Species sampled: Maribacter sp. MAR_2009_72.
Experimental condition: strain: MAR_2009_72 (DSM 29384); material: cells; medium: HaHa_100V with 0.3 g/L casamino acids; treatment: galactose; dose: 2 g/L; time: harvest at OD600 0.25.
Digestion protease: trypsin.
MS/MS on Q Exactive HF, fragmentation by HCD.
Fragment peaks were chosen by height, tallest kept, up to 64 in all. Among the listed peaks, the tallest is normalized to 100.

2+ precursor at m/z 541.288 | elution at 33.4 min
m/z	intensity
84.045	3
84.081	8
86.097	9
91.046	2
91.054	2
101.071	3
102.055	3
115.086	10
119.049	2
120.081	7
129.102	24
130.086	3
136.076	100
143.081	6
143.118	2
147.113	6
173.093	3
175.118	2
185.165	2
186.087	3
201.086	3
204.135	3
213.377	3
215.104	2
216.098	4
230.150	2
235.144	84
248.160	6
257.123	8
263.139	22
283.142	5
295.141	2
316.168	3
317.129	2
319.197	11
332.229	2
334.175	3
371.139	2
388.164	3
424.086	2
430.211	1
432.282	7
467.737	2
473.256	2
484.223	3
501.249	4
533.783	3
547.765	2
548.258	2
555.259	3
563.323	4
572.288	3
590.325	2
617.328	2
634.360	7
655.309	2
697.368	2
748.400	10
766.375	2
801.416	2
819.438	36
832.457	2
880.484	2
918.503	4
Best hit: YVANAMLATK 99%
Modifications: none
Elemental formula: C48H80N12O14S
Share of listed intensity explained: 78%
Backbone bonds with an ion: 9 of 9
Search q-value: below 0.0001
Source protein: UDP-glucose 6-dehydrogenase (V1I91_13870, A0ABU7IVZ2)
Explained peaks: 84.081 -> imm K-17, 86.097 -> imm L/I, 129.102 -> y1-18, 130.086 -> y1-17, 136.076 -> imm Y, 147.113 -> y1, 173.093 -> internal AT, 186.087 -> internal AN, 230.150 -> y2-18, 235.144 -> a2, 248.160 -> y2, 257.123 -> internal ANA, 263.139 -> b2, 316.168 -> b3-18, 317.129 -> internal NAM, 319.197 -> y3, 334.175 -> b3, 388.164 -> internal ANAM, 430.211 -> b4-18, 432.282 -> y4, 501.249 -> b5-18, 563.323 -> y5, 617.328 -> y6-17, 634.360 -> y6, 748.400 -> y7, 819.438 -> y8, 918.503 -> y9